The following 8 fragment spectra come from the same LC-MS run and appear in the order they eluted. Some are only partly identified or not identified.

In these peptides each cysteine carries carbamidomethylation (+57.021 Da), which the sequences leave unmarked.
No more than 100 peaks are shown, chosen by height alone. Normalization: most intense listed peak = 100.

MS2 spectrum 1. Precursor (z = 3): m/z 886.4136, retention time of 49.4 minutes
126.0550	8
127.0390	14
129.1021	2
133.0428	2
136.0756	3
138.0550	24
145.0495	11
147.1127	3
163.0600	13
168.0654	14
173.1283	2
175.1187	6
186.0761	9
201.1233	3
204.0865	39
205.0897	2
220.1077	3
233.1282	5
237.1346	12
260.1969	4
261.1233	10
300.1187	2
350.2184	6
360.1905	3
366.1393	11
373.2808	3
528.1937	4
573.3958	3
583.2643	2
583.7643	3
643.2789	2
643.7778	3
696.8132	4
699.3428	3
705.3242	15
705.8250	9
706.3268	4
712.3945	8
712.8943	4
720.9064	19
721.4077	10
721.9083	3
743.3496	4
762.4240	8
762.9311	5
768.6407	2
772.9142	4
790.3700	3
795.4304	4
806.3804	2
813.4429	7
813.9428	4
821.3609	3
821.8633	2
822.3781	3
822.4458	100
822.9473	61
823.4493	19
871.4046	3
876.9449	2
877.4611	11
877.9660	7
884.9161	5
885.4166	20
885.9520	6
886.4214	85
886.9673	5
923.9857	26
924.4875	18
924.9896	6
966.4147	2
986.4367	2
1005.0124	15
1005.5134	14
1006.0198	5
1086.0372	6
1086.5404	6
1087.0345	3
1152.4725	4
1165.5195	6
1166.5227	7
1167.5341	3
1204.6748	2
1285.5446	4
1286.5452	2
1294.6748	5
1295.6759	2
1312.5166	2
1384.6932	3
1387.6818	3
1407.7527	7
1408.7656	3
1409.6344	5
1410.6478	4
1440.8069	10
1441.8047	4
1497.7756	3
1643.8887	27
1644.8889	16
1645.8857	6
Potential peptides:
  VHIN[+1216.4229]TTSDSILLK (90%)
Intensity explained: 56% | Bond coverage: 6 of 12 | From protein: Target of Nesh-SH3 (ABI3BP, Q7Z7G0) | Residues: 34-46 | Taxon: Homo sapiens | Observed mass: 2656.219 Da | Residues whose order the peaks leave open: V1-H2, N4-D8, S9-I10
Peak annotations: 147.1127 [y1] | 260.1969 [y2] | 373.2808 [y3] | 573.3958 [y5] | 1204.6748 [y11] | 237.1346 [b2] | 350.2184 [b3] | 129.1021 [y1-H2O] | 138.0550 [ox HexNAc fragment] | 168.0654 [ox HexNAc-2H2O] | 186.0761 [ox HexNAc-H2O] | 204.0865 [ox HexNAc] | 366.1393 [ox HexHexNAc] | 528.1937 [ox Hex2HexNAc] | 720.9064 [Y0^2] | 822.4458 [Y1^2] | 923.9857 [Y2^2] | 1005.0124 [Y3^2] | 1086.0372 [Y4^2] | 1440.8069 [Y0] | 1643.8887 [Y1] | 173.1283 [internal-SI-CO] | 201.1233 [internal-SI] | 205.0897 [ox HexNAc iso1] | 721.4077 [Y0^2 iso1] | 721.9083 [Y0^2 iso2] | 822.9473 [Y1^2 iso1] | 823.4493 [Y1^2 iso2] | 924.4875 [Y2^2 iso1] | 924.9896 [Y2^2 iso2] | 1005.5134 [Y3^2 iso1] | 1006.0198 [Y3^2 iso2] | 1086.5404 [Y4^2 iso1] | 1087.0345 [Y4^2 iso2] | 1441.8047 [Y0 iso1] | 1644.8889 [Y1 iso1] | 1645.8857 [Y1 iso2]

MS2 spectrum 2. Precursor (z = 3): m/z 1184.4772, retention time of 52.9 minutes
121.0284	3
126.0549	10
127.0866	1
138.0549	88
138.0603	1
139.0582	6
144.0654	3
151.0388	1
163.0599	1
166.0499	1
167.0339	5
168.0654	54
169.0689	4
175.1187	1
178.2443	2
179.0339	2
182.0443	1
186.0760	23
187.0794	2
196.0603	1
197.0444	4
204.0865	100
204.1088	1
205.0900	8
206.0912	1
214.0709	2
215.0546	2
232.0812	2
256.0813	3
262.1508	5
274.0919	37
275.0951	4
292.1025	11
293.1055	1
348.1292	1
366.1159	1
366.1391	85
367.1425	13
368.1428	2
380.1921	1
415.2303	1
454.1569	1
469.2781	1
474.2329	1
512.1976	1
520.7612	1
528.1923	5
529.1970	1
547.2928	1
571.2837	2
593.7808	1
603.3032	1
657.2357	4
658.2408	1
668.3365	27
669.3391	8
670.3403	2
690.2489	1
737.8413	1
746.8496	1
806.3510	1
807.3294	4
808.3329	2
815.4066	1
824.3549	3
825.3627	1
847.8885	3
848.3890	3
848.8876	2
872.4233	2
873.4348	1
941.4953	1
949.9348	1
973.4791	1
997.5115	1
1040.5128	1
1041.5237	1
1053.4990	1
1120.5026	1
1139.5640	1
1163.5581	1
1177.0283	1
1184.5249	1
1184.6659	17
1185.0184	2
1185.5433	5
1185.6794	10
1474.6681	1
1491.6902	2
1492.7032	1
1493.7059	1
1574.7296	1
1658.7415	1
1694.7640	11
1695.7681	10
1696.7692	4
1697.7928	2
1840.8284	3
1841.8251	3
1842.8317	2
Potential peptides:
  FEN[+2059.7349]QTGFPPPDSR (90%)
Intensity explained: 84% | Bond coverage: 8 of 12 | From protein: Versican core protein (VCAN, P13611) | Residues: 328-340 | Taxon: Homo sapiens | Observed mass: 3550.410 Da | Residues whose order the peaks leave open: F1-Q4, P10-D11
Peak annotations: 175.1187 [y1] | 262.1508 [y2] | 474.2329 [y4] | 571.2837 [y5] | 668.3365 [y6] | 815.4066 [y7] | 872.4233 [y8] | 973.4791 [y9] | 824.3549 [b7] | 807.3294 [b7-NH3] | 138.0549 [ox HexNAc fragment] | 144.0654 [ox HexNAc fragment] | 168.0654 [ox HexNAc-2H2O] | 186.0760 [ox HexNAc-H2O] | 204.0865 [ox HexNAc] | 274.0919 [ox NeuAc-H2O] | 292.1025 [ox NeuAc] | 366.1391 [ox HexHexNAc] | 528.1923 [ox Hex2HexNAc] | 657.2357 [ox HexHexNAcNeuAc] | 847.8885 [Y1^2] | 1491.6902 [Y0] | 1694.7640 [Y1] | 1840.8284 [Y1+Fuc] | 139.0582 [ox HexNAc fragment iso1] | 169.0689 [ox HexNAc-2H2O iso1] | 187.0794 [ox HexNAc-H2O iso1] | 205.0900 [ox HexNAc iso1] | 206.0912 [ox HexNAc iso2] | 275.0951 [ox NeuAc-H2O iso1] | 293.1055 [ox NeuAc iso1] | 367.1425 [ox HexHexNAc iso1] | 368.1428 [ox HexHexNAc iso2] | 529.1970 [ox Hex2HexNAc iso1] | 658.2408 [ox HexHexNAcNeuAc iso1] | 669.3391 [y6 iso1] | 670.3403 [y6 iso2] | 808.3329 [b7-NH3 iso1] | 825.3627 [b7 iso1] | 848.3890 [Y1^2 iso1] | 848.8876 [Y1^2 iso2] | 1492.7032 [Y0 iso1] | 1493.7059 [Y0 iso2] | 1695.7681 [Y1 iso1] | 1696.7692 [Y1 iso2] | 1841.8251 [Y1+Fuc iso1] | 1842.8317 [Y1+Fuc iso2]

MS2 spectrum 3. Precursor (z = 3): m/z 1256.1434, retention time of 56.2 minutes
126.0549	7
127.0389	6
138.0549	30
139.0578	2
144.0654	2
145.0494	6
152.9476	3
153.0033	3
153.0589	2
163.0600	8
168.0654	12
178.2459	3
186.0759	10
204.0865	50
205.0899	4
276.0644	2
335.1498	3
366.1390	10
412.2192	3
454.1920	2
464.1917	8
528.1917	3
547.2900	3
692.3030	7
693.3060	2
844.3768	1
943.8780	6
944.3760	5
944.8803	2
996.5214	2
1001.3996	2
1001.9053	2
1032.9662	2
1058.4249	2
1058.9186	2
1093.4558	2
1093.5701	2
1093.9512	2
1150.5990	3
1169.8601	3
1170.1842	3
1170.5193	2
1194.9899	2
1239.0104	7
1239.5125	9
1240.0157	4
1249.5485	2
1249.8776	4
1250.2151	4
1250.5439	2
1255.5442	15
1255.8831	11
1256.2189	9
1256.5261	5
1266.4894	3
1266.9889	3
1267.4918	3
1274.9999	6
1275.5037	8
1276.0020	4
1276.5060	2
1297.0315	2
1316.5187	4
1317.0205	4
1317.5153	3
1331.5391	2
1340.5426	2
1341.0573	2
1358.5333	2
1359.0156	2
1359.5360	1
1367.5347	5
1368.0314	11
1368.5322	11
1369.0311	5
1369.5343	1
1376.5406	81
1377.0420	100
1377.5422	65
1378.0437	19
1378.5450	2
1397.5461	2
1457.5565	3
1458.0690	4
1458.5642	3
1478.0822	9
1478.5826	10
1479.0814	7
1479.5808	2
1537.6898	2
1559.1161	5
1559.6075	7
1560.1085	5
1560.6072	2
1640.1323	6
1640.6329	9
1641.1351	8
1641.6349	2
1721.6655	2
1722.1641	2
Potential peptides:
  CDSGFALDSEERN[+1216.4229]CTDIDECR selected as M+1 (90%)
Intensity explained: 67% | Bond coverage: 5 of 20 | From protein: Fibrillin-1 (FBN1, P35555) | Residues: 1055-1075 | Taxon: Homo sapiens | Observed mass: 3765.408 Da (M+1 peak) | Residues whose order the peaks leave open: S3-D16, I17-D18, C20-R21
Peak annotations: 335.1498 [y2] | 464.1917 [y3] | 692.3030 [y5] | 1194.9899 [y20^2] | 276.0644 [b2] | 138.0549 [ox HexNAc fragment] | 144.0654 [ox HexNAc fragment] | 168.0654 [ox HexNAc-2H2O] | 186.0759 [ox HexNAc-H2O] | 204.0865 [ox HexNAc] | 366.1390 [ox HexHexNAc] | 528.1917 [ox Hex2HexNAc] | 1274.9999 [Y0^2] | 1376.5406 [Y1^2] | 1478.0822 [Y2^2] | 1559.1161 [Y3^2] | 1640.1323 [Y4^2] | 139.0578 [ox HexNAc fragment iso1] | 205.0899 [ox HexNAc iso1] | 693.3060 [y5 iso1] | 1275.5037 [Y0^2 iso1] | 1276.0020 [Y0^2 iso2] | 1276.5060 [Y0^2 iso3] | 1377.0420 [Y1^2 iso1] | 1377.5422 [Y1^2 iso2] | 1378.0437 [Y1^2 iso3] | 1478.5826 [Y2^2 iso1] | 1479.0814 [Y2^2 iso2] | 1479.5808 [Y2^2 iso3] | 1559.6075 [Y3^2 iso1] | 1560.1085 [Y3^2 iso2] | 1560.6072 [Y3^2 iso3] | 1640.6329 [Y4^2 iso1] | 1641.1351 [Y4^2 iso2] | 1641.6349 [Y4^2 iso3]

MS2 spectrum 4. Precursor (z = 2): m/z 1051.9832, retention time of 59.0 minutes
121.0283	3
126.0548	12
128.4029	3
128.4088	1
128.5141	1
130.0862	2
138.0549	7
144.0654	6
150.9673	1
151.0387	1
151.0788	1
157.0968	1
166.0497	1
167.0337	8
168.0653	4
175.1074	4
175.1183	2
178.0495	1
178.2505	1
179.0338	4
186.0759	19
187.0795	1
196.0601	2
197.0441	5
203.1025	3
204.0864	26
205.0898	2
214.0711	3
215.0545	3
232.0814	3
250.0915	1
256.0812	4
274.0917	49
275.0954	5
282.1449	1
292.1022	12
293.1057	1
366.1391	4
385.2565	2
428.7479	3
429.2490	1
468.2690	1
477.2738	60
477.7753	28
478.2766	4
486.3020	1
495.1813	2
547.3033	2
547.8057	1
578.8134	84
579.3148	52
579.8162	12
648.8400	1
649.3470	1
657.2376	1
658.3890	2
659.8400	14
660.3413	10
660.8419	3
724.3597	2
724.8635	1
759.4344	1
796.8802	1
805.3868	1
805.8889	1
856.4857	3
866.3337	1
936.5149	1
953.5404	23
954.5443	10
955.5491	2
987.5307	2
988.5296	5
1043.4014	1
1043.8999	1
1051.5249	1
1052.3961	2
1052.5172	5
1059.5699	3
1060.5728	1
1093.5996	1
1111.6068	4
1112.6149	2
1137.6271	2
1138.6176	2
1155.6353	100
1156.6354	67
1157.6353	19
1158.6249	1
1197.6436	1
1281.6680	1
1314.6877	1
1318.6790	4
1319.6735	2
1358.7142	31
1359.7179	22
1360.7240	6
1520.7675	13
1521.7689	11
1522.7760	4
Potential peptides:
  TTPPTTATPIR, carrying O-linked sugar of composition HexNAc1Hex1NeuAc2 (+947.323 Da) at an undetermined site (90%)
Observed mass: 2101.952 Da
Peak annotations: 175.1183 [y1] | 385.2565 [y3] | 658.3890 [y6] | 759.4344 [y7] | 856.4857 [y8] | 428.7479 [y8^2] | 953.5404 [y9] | 477.2738 [y9^2] | 203.1025 [b2] | 936.5149 [y9-NH3] | 468.2690 [y9-H2O^2] | 175.1074 [a2] | 138.0549 [ox HexNAc fragment] | 144.0654 [ox HexNAc fragment] | 168.0653 [ox HexNAc-2H2O] | 186.0759 [ox HexNAc-H2O] | 204.0864 [ox HexNAc] | 274.0917 [ox NeuAc-H2O] | 292.1022 [ox NeuAc] | 366.1391 [ox HexHexNAc] | 1155.6353 [Y0] | 1358.7142 [Y1] | 187.0795 [ox HexNAc-H2O iso1] | 205.0898 [ox HexNAc iso1] | 275.0954 [ox NeuAc-H2O iso1] | 293.1057 [ox NeuAc iso1] | 429.2490 [y8^2 iso1] | 477.7753 [y9^2 iso1] | 478.2766 [y9^2 iso2] | 954.5443 [y9 iso1] | 955.5491 [y9 iso2] | 1156.6354 [Y0 iso1] | 1157.6353 [Y0 iso2] | 1359.7179 [Y1 iso1] | 1360.7240 [Y1 iso2]

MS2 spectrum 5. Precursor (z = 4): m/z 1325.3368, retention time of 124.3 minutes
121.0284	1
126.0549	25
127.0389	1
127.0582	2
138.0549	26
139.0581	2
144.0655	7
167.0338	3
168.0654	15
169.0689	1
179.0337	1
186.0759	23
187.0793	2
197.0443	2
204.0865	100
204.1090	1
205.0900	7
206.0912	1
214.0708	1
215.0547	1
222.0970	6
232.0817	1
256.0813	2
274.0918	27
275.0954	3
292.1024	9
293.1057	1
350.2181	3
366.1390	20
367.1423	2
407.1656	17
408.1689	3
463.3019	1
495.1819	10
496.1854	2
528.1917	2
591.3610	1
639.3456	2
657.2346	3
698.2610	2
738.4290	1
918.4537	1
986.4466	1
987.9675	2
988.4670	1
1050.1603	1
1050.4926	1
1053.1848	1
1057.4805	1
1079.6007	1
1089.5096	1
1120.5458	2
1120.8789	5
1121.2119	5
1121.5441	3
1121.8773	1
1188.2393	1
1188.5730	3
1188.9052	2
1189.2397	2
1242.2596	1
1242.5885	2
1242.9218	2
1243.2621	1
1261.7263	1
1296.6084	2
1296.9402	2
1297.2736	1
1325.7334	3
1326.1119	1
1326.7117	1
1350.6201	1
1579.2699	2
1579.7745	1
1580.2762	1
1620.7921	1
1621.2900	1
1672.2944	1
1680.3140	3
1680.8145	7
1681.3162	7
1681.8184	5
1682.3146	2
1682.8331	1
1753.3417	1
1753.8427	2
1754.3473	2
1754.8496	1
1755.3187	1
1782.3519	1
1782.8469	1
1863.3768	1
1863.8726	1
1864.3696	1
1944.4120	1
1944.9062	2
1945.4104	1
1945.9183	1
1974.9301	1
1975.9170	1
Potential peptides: none found
Observed mass: 5297.318 Da

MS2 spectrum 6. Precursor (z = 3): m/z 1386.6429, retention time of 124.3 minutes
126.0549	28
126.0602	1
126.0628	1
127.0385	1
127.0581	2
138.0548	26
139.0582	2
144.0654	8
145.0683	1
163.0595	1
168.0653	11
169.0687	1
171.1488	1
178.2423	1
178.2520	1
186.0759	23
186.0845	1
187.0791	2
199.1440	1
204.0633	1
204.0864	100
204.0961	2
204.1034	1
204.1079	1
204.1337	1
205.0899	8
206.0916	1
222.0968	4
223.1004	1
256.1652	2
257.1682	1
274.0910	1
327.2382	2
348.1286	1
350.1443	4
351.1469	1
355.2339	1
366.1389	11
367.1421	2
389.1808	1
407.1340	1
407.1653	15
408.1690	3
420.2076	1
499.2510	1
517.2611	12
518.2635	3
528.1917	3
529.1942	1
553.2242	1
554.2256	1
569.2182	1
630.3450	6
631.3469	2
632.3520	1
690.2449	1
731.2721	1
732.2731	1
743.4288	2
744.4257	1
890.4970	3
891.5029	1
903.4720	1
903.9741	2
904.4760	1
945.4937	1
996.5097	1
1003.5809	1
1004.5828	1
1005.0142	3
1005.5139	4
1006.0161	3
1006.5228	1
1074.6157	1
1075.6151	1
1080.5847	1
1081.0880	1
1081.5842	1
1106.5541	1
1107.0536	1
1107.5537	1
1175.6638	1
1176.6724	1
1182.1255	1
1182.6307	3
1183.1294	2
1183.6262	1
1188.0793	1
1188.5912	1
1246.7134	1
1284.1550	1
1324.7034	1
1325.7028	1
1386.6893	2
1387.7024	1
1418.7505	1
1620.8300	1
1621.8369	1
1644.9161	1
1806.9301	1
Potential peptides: no confident match
Observed mass: 4156.907 Da

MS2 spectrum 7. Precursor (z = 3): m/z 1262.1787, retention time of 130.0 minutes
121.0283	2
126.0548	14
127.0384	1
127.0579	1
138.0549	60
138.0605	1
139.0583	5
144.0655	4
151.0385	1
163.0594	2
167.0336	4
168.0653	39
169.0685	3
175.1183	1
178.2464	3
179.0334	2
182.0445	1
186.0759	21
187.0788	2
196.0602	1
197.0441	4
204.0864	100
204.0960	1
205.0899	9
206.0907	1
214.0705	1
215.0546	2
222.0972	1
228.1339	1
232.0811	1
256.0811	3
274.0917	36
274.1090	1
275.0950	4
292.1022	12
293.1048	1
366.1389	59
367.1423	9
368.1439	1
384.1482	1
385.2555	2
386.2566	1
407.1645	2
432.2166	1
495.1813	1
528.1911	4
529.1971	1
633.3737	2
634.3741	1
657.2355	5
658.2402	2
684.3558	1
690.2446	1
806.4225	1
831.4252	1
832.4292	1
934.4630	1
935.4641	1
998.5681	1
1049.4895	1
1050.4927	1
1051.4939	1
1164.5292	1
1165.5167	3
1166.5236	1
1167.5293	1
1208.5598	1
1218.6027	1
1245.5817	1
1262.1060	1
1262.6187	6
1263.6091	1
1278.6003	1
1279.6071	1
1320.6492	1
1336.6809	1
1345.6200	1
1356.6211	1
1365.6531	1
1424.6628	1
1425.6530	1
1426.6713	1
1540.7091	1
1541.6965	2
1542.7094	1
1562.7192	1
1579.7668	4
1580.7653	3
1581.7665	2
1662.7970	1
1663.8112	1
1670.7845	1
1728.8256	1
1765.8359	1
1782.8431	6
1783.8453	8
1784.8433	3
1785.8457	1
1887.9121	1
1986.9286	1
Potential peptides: unidentified
Observed mass: 3783.514 Da

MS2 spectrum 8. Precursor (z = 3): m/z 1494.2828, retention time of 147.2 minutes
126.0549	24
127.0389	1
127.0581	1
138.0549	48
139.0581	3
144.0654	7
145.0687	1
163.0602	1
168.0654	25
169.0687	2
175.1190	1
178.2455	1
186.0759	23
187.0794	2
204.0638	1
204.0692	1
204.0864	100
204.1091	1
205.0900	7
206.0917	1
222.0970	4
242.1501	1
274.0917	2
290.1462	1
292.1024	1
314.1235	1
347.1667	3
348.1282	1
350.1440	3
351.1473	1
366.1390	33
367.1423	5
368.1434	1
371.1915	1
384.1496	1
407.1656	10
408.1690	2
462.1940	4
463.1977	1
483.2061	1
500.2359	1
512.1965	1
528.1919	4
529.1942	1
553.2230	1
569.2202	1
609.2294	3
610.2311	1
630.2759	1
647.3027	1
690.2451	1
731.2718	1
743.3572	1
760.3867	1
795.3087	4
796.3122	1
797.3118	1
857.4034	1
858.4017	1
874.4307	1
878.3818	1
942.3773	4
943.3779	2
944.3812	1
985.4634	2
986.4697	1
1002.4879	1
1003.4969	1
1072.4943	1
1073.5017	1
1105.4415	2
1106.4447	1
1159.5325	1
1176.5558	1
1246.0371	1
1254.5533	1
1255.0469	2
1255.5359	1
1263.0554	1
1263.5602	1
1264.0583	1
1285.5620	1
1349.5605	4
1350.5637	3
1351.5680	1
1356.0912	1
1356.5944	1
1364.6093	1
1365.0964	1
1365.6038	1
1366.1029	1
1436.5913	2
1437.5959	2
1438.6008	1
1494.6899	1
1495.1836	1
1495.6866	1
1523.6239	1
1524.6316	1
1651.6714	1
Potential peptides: none found
Observed mass: 4479.827 Da

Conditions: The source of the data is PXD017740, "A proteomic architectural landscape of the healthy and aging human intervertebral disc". organism=Homo sapiens. Spatial proteomics of human lumbar intervertebral discs from a young and an aged cadaver, sampling 11 locations (outer and inner annulus fibrosus, nucleus pulposus and transition zone) across three disc levels to build a reference proteome and describe age-related changes. Conditions of this sample: material: intervertebral disc; extract: 4M guanidine hydrochloride extract, tryptic peptides; fraction: high pH reversed-phase fraction 2. Enzyme: trypsin. MS2 spectra: HCD, acquired on Orbitrap Fusion Lumos.